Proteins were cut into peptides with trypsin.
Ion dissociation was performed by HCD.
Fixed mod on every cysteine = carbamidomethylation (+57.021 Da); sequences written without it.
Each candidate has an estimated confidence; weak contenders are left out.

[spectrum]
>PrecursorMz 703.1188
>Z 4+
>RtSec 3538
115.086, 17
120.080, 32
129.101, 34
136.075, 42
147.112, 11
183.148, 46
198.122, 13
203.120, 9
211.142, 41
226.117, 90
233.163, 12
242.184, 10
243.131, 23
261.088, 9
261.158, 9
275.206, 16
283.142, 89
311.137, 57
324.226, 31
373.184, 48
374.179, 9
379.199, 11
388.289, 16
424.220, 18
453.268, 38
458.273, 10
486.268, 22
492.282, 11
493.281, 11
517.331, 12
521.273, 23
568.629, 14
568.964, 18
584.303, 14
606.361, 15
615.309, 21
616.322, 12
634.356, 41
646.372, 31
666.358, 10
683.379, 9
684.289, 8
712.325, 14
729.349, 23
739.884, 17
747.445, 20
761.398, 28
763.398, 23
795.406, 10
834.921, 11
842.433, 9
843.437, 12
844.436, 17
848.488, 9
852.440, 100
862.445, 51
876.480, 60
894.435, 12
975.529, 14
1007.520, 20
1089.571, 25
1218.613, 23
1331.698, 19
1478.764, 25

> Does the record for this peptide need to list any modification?
None.

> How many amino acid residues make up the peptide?
It has 23 residues.

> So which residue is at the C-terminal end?
K, lysine.

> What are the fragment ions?
imm F at 120.080, y1-H2O+ at 129.101, imm Y at 136.075, y1+ at 147.112, LP-CO internal at 183.148, PQ-CO internal at 198.122, LP internal at 211.142, PQ internal at 226.117, FL-CO internal at 233.163, LK internal at 242.184, IE internal at 243.131, EM internal at 261.088, FL internal at 261.158, y2+ at 275.206, a2+ at 283.142, b2+ at 311.137, LPI internal at 324.226, PQF internal at 373.184, y3+ at 388.289, b3+ at 424.220, PIIE internal at 453.268, PQFL internal at 486.268, a4+ at 493.281, y4+ at 517.331, b4+ at 521.273, y14+++ at 568.629, y14+++ isotope at 568.964, PIIEM internal at 584.303, a5+ at 606.361, PQFLE internal at 615.309, b5+ at 634.356, y5+ at 646.372, y11++ at 666.358, PIIEMV internal at 683.379, PQFLEN internal at 729.349, y12++ at 739.884, b6+ at 747.445, y6+ at 761.398, y13-NH3++ at 795.406, y14-H2O++ at 843.437, y7-H2O+ at 844.436, a7+ at 848.488, y14++ at 852.440, y7+ at 862.445, b7+ at 876.480, y8+ at 975.529, b8+ at 1007.520, y9+ at 1089.571, y10+ at 1218.613, b11+ at 1331.698, b12+ at 1478.764

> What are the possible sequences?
{"YFLPIIEMVPQFLENLTDEELKK": "99%"}

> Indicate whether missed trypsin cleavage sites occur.
Missed cleavages: 1; C-terminal to K22.

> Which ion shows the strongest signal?
For m/z 852.440, the assignment is y14++: the last 14 residues (PQFLENLTDEELKK), charge 2+.